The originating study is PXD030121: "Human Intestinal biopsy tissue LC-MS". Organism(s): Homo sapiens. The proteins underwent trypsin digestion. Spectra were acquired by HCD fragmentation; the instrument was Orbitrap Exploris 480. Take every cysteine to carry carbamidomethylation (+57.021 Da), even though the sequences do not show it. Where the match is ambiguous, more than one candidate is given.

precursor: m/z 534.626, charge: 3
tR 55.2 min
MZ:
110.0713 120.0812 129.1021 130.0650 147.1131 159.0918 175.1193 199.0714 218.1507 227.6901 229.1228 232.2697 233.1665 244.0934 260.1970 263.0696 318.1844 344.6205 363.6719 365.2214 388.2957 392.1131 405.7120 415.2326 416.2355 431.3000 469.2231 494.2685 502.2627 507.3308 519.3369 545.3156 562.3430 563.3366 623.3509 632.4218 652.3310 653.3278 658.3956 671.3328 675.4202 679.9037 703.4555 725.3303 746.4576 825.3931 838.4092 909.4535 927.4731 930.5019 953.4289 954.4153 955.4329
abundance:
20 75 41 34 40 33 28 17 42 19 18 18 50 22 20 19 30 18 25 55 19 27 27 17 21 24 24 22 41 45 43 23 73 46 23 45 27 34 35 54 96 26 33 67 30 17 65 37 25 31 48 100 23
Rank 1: ENLDRDIALMK(carb)LK
How sure: 0.90
Also possible: none in contention
Modifications: carbamylation on K11
Chemical formula: C68H120N20O22S
Organism: Homo sapiens
Neutral mass: 1600.856 Da
Peak identities: y1 (147.1131), y2 (260.1970), y3 (431.3000), y4 (562.3430), y5 (675.4202), y6 (746.4576), y10++ (623.3509), y11++ (679.9037), b2 (244.0934), y1-H2O (129.1021), y4-NH3 (545.3156), y5-NH3 (658.3956), y6-NH3++ (365.2214), b6-H2O (725.3303), b7-H2O (838.4092), b8-H2O (909.4535), int(LMK(carb)) (416.2355)